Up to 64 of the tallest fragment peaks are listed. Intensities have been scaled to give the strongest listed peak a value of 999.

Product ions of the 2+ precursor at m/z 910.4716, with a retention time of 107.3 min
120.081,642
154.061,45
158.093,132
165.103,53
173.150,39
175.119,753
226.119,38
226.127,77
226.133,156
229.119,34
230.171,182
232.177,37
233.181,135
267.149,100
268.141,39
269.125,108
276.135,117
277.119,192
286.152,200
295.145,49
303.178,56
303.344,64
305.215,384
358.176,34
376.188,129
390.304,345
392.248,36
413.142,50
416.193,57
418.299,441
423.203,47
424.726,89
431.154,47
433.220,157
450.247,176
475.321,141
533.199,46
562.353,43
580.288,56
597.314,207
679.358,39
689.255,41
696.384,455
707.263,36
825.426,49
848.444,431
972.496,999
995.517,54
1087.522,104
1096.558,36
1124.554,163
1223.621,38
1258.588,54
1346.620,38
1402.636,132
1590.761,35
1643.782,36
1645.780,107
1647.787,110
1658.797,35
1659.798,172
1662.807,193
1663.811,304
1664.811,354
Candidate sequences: {"(+304.21)-LGSGNDFEVFFQR": "high"}
Modifications: a TMTpro tag on the N-terminus
Calculated monoisotopic mass: 1818.9225 Da
Share of listed intensity explained: 72%
Bonds covered: 11 of 12
Measured neutral mass: 1818.929 Da
Stretches of unproven order: G4-N5
Explained peaks: imm. F at 120.081 | y1-NH3+ at 158.093 | y1+ at 175.119 | int EV at 229.119 | int FF-CO at 267.149 | int FQ at 276.135 | int FE at 277.119 | y2-NH3+ at 286.152 | int FF at 295.145 | y2+ at 303.178 | tag ion at 305.215 | int FEV-H2O at 358.176 | int FEV at 376.188 | a1+ at 390.304 | b1+ at 418.299 | int FFQ at 423.203 | y3-NH3+ at 433.220 | y3+ at 450.247 | b2+ at 475.321 | b3+ at 562.353 | y4-NH3+ at 580.288 | y4+ at 597.314 | y5-NH3+ at 679.358 | y5+ at 696.384 | y6+ at 825.426 | b6+ at 848.444 | y7+ at 972.496 | b7+ at 995.517 | y8+ at 1087.522 | a8+ at 1096.558 | b8+ at 1124.554 | b9+ at 1223.621 | y10+ at 1258.588 | y12+ at 1402.636

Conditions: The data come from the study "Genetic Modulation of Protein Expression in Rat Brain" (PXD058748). Sample organism: Rattus norvegicus. The sample: material: whole brain. Peptides were generated by digestion with trypsin. The mass spectrometer used was Orbitrap Fusion, with HCD as the fragmentation method.